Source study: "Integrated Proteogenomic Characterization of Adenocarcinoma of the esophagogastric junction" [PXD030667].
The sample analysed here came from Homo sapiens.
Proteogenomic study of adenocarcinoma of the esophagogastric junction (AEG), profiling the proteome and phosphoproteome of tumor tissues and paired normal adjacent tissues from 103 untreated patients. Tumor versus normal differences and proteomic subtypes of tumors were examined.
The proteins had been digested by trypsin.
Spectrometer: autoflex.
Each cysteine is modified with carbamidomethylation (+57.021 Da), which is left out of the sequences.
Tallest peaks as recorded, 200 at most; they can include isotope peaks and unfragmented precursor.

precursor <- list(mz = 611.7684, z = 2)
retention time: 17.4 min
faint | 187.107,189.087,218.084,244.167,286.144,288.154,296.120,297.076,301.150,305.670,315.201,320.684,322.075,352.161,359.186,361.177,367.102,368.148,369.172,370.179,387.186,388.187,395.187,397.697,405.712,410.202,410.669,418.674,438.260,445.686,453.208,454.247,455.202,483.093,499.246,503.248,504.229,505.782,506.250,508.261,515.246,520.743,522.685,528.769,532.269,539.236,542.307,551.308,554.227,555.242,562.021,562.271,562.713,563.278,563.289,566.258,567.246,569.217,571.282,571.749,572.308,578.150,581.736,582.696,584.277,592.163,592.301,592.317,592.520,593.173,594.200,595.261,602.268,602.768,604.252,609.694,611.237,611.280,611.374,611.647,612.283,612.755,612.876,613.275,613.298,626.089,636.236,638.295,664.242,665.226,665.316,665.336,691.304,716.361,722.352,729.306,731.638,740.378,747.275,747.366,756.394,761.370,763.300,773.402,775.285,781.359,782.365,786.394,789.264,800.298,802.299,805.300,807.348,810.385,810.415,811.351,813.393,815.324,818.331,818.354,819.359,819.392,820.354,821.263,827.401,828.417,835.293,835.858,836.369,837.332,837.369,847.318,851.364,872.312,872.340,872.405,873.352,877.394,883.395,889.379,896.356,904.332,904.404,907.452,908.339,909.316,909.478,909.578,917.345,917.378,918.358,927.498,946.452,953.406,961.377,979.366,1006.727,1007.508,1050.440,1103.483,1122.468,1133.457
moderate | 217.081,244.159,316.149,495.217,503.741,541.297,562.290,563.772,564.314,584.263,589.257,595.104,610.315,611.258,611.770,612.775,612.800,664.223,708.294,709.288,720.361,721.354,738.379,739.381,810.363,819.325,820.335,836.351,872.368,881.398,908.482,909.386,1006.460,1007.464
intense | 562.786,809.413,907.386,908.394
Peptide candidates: {"TDVAQS[Phospho]PEAPK": 0.99}
Modified residues: phosphorylation on S6
Chemical formula: C48H80N13O22P
Monoisotopic mass: 1221.5278 Da
Intensity explained: 48%
Bond coverage: 7 of 10
Protein match: Ribosome-binding protein 1 (RRBP1, Q9P2E9)
Organism: Homo sapiens
Observed mass: 1221.522 Da
Cleavage: one end was not made by the enzyme
Peak labels: 189.087 is a2, 217.081 is b2, 218.084 is b2 13C, 244.167 is y2, 288.154 is a3, 315.201 is y3, 316.149 is b3, 367.102 is int. AQS[Phospho], 369.172 is b4-H2O, 387.186 is b4, 418.674 is y7^2, 445.686 is y8-NH3^2, 495.217 is y9-NH3^2, 503.741 is y9^2, 515.246 is b5, 541.297 is y5, 562.786 is precursor-H3PO4^2, 563.289 is precursor-H3PO4^2 13C, 584.263 is b6-H3PO4, 611.770 is precursor^2, 664.223 is b6-H2O, 665.226 is b6-H2O 13C, 708.294 is y6, 738.379 is y7-H3PO4, 739.381 is y7-H3PO4 13C, 740.378 is y7-H3PO4 13C2, 809.413 is y8-H3PO4, 810.363 is b8-H3PO4, 810.415 is y8-H3PO4 13C, 818.354 is y7-H2O, 819.325 is y7-NH3, 820.335 is y7-NH3 13C, 836.351 is y7, 881.398 is b9-H3PO4, 889.379 is y8-H2O, 907.386 is y8, 908.339 is b8, 908.394 is y8 13C, 908.482 is y9-H3PO4, 909.478 is y9-H3PO4 13C, 961.377 is b9-H2O, 979.366 is b9, 1006.460 is y9, 1007.464 is y9 13C, 1103.483 is y10-H2O